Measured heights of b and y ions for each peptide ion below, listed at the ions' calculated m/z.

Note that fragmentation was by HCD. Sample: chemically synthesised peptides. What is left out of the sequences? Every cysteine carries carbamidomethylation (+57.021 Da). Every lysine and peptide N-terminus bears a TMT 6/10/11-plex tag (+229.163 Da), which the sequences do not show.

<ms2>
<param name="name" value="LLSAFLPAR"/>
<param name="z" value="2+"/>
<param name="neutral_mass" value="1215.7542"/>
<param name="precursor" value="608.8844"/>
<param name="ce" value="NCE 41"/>
<mass_to_charge>175.119 246.156 343.209 343.254 456.338 543.370 603.361 614.407 674.398 761.476 874.515 971.613</mass_to_charge>
<i>80 3 34 59 23 34 11 88 12 100 58 1</i>
<label>"y1" "y2" "y3" "b1" "b2" "b3" "y5" "b4" "y6" "b5" "y8" "b7"</label>
</ms2>

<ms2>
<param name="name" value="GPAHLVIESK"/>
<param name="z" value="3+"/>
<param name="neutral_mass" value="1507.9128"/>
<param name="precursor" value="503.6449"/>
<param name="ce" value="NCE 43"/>
<mass_to_charge>287.192 296.674 353.216 376.276 384.244 402.755 455.282 463.308 592.340 705.424 804.493</mass_to_charge>
<i>6 68 10 9 3 1 100 22 41 17 7</i>
<label>"b1" "b4²⁺" "b5²⁺" "y1" "b2" "y5²⁺" "b3" "y2" "b4" "b5" "b6"</label>
</ms2>

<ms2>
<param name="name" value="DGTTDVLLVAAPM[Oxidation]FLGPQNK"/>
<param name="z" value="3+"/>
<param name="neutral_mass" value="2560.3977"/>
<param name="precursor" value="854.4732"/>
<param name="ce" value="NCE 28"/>
<mass_to_charge>358.219 376.276 490.319 638.850 674.368 715.430 719.341 772.451 818.409 885.536 931.493 1032.604 1044.578 1143.646 1214.683 1276.692 1285.720 1418.766</mass_to_charge>
<i>19 16 10 89 21 36 19 100 25 14 49 16 35 30 42 70 68 10</i>
<label>"y4²⁺" "y1" "y2" "y9²⁺" "y10²⁺" "y4" "b5" "y5" "b6" "y6" "b7" "y7" "b8" "b9" "b10" "y9" "b11" "y11"</label>
</ms2>

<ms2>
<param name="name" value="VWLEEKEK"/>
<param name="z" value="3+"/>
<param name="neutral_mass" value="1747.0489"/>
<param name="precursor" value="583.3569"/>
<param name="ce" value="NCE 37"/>
<mass_to_charge>329.239 376.276 431.792 496.313 505.318 515.318 560.834 617.376 622.376 628.402 686.897 710.416 757.445 862.576 886.487 991.619 1120.661 1233.745</mass_to_charge>
<i>88 39 32 30 27 35 24 32 11 21 7 100 25 6 16 5 11 9</i>
<label>"b1" "y1" "y3²⁺" "y4²⁺" "y2" "b2" "y5²⁺" "y6²⁺" "b6²⁺" "b3" "b7²⁺" "y7²⁺" "b4" "y3" "b5" "y4" "y5" "y6"</label>
</ms2>

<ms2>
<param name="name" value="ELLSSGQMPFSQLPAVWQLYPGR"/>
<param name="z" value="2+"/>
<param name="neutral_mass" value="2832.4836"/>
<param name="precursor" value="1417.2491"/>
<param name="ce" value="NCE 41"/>
<mass_to_charge>175.119 232.140 329.193 359.213 472.297 492.257 585.381 605.341 650.364 672.413 733.399 759.445 816.466 919.478 944.525 1018.547 1075.566 1089.584 1186.637 1299.721 1319.687 1406.719 1427.779 1514.811 1661.880 1758.933</mass_to_charge>
<i>14 2 31 100 76 15 48 8 1 24 6 11 15 11 37 4 15 1 19 5 2 1 1 2 1 4</i>
<label>"y1" "y2" "y3" "b1" "b2" "y4" "b3" "y5" "y11²⁺" "b4" "y6" "b5" "b6" "y7" "b7" "y8" "b8" "y9" "y10" "y11" "b10" "b11" "y12" "y13" "y14" "y15"</label>
</ms2>